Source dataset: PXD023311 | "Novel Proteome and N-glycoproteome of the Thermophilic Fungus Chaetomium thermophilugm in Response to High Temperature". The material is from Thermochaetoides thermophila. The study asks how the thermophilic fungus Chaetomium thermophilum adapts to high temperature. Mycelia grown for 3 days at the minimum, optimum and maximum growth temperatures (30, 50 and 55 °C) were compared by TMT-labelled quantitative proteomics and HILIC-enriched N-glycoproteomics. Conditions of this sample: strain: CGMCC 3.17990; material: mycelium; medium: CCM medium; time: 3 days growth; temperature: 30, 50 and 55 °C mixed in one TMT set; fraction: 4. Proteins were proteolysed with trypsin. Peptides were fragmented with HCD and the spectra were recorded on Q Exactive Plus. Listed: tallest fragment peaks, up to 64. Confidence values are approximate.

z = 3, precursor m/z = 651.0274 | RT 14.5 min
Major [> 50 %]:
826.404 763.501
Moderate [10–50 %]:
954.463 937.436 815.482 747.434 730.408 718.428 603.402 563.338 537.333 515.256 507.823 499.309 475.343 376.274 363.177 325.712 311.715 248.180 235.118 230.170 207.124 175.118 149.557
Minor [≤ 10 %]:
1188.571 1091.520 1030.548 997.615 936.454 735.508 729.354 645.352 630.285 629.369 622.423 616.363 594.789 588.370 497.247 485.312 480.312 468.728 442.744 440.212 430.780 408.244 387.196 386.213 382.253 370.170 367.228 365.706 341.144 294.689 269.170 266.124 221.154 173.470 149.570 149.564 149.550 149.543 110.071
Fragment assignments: 110.071 (H immonium), 175.118 (y1), 207.124 (internal PH-CO), 230.170 (whole tag), 235.118 (internal PH), 266.124 (internal HQ), 269.170 (b3++), 325.712 (b4++), 341.144 (internal DQP), 363.177 (internal PHQ), 367.228 (b1), 370.170 (y3-NH3), 382.253 (b5++), 387.196 (y3), 430.780 (b6++), 440.212 (internal QPVD), 468.728 (y8-H2O++), 480.312 (b2), 497.247 (y4-H2O), 499.309 (b7++), 515.256 (y4), 537.333 (b3), 563.338 (b8++), 594.789 (y10++), 630.285 (y5), 645.352 (parent-NH3+++), 729.354 (y6), 735.508 (a5), 763.501 (b5), 826.404 (y7), 936.454 (y8-H2O), 937.436 (y8-NH3), 954.463 (y8), 997.615 (b7), 1091.520 (y9), 1188.571 (y10)
Peptide matches:
1. [TMT6plex]-HLGLLPHQPVDQPDR [99%]
Explained intensity: 63%
Backbone bonds with an ion: 13 of 14
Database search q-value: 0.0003
Measured neutral mass: 1950.060 Da
Order not shown by the fragments: P13-D14